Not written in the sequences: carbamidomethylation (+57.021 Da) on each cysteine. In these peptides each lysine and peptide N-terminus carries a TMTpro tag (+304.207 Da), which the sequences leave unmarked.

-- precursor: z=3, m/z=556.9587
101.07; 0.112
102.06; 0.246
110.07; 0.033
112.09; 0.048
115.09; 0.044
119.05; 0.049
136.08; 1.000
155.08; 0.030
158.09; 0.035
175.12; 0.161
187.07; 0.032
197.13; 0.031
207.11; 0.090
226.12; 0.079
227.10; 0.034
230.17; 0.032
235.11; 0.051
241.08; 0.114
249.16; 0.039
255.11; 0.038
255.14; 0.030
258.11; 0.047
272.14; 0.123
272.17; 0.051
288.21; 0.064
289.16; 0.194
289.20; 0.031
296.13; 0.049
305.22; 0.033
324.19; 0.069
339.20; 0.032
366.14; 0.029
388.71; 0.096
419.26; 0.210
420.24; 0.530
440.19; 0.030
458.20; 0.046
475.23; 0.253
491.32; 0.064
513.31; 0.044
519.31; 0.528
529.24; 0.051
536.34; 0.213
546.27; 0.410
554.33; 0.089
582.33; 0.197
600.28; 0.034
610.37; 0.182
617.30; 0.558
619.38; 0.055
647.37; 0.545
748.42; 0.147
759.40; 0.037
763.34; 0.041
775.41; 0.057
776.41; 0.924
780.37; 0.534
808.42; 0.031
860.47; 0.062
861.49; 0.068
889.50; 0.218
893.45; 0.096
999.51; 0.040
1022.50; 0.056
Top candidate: DVQELYAAGENR (confidence 0.99)
PTMs: only the fixed ones
Formula: C65[13C]7H114N18[15N]2O25
Monoisotopic mass: 1667.8440 Da
Precursor mass error: +6.2 ppm
Intensity explained: 77%
Bonds covered: 10 of 11
Taxon: Mus musculus
Precursor neutral mass: 1667.854 Da
Interpreted peaks:
y1	175.12
y2	289.16
y4	475.23
y5	546.27
y6	617.30
y7	780.37
y8	893.45
y9	1022.50
b1	420.24
b2	519.31
b3	647.37
b4	776.41
b5	889.50
y1-NH3	158.09
y2-NH3	272.14
y4-NH3	458.20
y5-NH3	529.24
y6-NH3	600.28
y7-NH3	763.34
b4-NH3	759.40
a2	491.32
a3	619.38
a4	748.42
internal-GE	187.07
internal-YA-CO	207.11
internal-YA	235.11
internal-QE	258.11
imm Q	101.07
imm E	102.06
imm R-NH3	112.09
imm Y	136.08
cleaved tag	305.22

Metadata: Origin (species): Mus musculus. Experimental condition: material: medial prefrontal cortex. The proteins had been digested by trypsin. Mass spectrometer: Orbitrap Fusion Lumos.